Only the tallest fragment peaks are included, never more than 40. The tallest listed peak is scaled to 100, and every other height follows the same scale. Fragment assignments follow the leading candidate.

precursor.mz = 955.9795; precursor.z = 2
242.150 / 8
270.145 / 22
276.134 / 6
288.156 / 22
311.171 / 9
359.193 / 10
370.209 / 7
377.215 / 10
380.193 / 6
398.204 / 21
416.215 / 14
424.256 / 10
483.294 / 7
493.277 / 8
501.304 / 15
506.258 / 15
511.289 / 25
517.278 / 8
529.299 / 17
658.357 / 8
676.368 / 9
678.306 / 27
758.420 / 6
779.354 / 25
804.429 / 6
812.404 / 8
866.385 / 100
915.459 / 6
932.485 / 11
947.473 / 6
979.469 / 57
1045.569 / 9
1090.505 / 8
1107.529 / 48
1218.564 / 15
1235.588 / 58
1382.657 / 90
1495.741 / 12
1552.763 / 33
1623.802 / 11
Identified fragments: 242.150 QI internal, 270.145 b3-H2O+, 276.134 FQ internal, 288.156 b3+, 359.193 b4+, 370.209 QQI internal, 377.215 y3+, 398.204 b5-H2O+, 416.215 b5+, 501.304 a6+, 506.258 y4+, 511.289 b6-H2O+, 517.278 LFQQ internal, 529.299 b6+, 658.357 b7-H2O+, 676.368 b7+, 678.306 y6+, 779.354 y7+, 804.429 b8+, 812.404 y15++, 866.385 y8+, 915.459 b9-NH3+, 932.485 b9+, 947.473 precursor-NH3++, 979.469 y9+, 1045.569 b10+, 1090.505 y10-NH3+, 1107.529 y10+, 1218.564 y11-NH3+, 1235.588 y11+, 1382.657 y12+, 1495.741 y13+, 1552.763 y14+, 1623.802 y15+
Likeliest peptide: SSIAGLFQQISTGDETTR
Estimated probability: 99%
Chemical formula: C80H131N23O31; Mass error: +3.3 ppm; Explained intensity: 94%; From protein: Apoptosis inhibitor 5 homolog (cass, Q9V431); Position in protein: 133-150; Species: Drosophila melanogaster

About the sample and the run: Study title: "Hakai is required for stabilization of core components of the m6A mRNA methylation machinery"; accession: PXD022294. Taxonomy: Drosophila melanogaster. Conditions of this sample: strain: S2R+; material: cells; silac mix: Hakai knockdown (heavy) vs lacZ control knockdown (light), forward. Enzyme used for proteolysis: trypsin. Spectra were recorded on Q Exactive Plus using HCD fragmentation.